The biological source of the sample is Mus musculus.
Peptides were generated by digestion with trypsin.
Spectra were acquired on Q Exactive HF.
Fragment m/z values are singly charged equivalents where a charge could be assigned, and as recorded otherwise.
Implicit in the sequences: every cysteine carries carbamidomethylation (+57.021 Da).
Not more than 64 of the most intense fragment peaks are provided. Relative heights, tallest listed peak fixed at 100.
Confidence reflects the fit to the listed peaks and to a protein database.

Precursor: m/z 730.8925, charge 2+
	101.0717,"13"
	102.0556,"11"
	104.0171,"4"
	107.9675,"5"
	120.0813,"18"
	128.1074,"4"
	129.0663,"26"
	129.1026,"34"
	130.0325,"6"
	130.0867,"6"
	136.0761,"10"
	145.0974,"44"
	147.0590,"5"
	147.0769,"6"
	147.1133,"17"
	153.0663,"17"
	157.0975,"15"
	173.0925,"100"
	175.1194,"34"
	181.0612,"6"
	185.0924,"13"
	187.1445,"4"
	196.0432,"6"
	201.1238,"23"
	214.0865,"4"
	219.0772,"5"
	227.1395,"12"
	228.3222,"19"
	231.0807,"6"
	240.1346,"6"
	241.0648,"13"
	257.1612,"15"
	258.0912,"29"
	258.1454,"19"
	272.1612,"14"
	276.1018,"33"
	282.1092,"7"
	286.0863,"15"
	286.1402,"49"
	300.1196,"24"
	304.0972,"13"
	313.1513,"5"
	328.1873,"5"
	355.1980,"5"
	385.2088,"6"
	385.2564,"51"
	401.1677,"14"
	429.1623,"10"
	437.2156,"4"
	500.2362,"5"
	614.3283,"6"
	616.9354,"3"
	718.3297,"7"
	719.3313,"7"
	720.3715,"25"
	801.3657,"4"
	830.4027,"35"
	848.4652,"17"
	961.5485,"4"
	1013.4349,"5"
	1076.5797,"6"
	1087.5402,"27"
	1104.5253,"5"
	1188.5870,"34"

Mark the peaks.
286.1402 = b3, 129.1026 = y1-H2O, 1087.5402 = b11, 720.3715 = y7, 258.1454 = a3, 848.4652 = y8, 147.1133 = y1, 257.1612 = y2-H2O, 101.0717 = Q immonium, 130.0867 = y1-NH3, 385.2088 = b4, 1076.5797 = y10, 500.2362 = b5, 961.5485 = y9

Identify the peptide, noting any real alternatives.
GDIVDIKGMGTVQK
Match probability: 99%

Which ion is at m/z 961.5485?
What appears at m/z 961.5485 is y9, namely the last 9 residues (IKGMGTVQK), charge 1+.

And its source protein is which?
Large ribosomal subunit protein eL21 (Rpl21, O09167), residues 37 to 50.

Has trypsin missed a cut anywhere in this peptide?
The sequence shows 1: after K7.

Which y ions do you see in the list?
y1, y7, y8, y9 and y10.